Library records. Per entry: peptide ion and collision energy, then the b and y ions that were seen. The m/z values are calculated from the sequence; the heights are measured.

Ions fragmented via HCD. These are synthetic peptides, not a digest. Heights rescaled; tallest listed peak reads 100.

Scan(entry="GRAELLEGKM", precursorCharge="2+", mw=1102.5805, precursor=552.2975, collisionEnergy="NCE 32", ms2={954.537: (13.7, "b9"), 826.442: (81.5, "b8"), 769.420: (100.0, "b7"), 640.378: (50.5, "b6"), 577.301: (2.1, "y5"), 527.294: (28.6, "b5"), 477.772: (3.0, "b9²⁺"), 464.217: (6.4, "y4"), 414.210: (14.0, "b4"), 335.175: (18.0, "y3"), 278.153: (18.6, "y2"), 214.130: (3.1, "b2"), 150.058: (8.1, "y1")})

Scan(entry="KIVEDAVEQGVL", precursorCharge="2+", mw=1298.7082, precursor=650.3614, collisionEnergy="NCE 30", ms2={1168.621: (10.3, "b11"), 1069.552: (100.0, "b10"), 1012.531: (18.4, "b9"), 884.472: (34.8, "b8"), 755.430: (52.2, "b7"), 656.361: (20.2, "b6"), 585.324: (9.5, "b5"), 584.814: (1.5, "b11²⁺"), 545.293: (2.2, "y5"), 535.280: (44.5, "b10²⁺"), 506.769: (7.4, "b9²⁺"), 470.297: (5.8, "b4"), 442.740: (12.9, "b8²⁺"), 416.250: (5.1, "y4"), 378.219: (4.6, "b7²⁺"), 341.255: (9.9, "b3"), 328.684: (0.9, "b6²⁺"), 288.192: (2.7, "y3"), 242.186: (2.6, "b2"), 231.170: (11.5, "y2"), 132.102: (15.2, "y1")})

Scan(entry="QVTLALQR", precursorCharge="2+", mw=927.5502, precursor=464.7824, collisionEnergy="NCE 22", ms2={800.499: (3.7, "y7"), 754.446: (0.2, "b7"), 701.430: (89.2, "y6"), 626.387: (0.6, "b6"), 600.383: (28.2, "y5"), 513.303: (1.2, "b5"), 487.299: (100.0, "y4"), 442.266: (1.4, "b4"), 416.262: (55.0, "y3"), 400.753: (1.1, "y7²⁺"), 351.219: (23.2, "y6²⁺"), 329.182: (5.2, "b3"), 303.178: (23.2, "y2"), 300.695: (8.9, "y5²⁺"), 228.134: (29.5, "b2"), 175.119: (8.6, "y1")})

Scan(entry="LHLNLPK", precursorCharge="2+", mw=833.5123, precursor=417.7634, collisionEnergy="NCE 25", ms2={721.436: (9.1, "y6"), 688.414: (1.9, "b6"), 591.361: (17.5, "b5"), 584.377: (59.7, "y5"), 478.277: (12.1, "b4"), 471.293: (7.5, "y4"), 364.234: (6.8, "b3"), 361.221: (100.0, "y6²⁺"), 357.250: (3.9, "y3"), 251.150: (42.8, "b2"), 244.166: (28.1, "y2"), 147.113: (5.3, "y1")})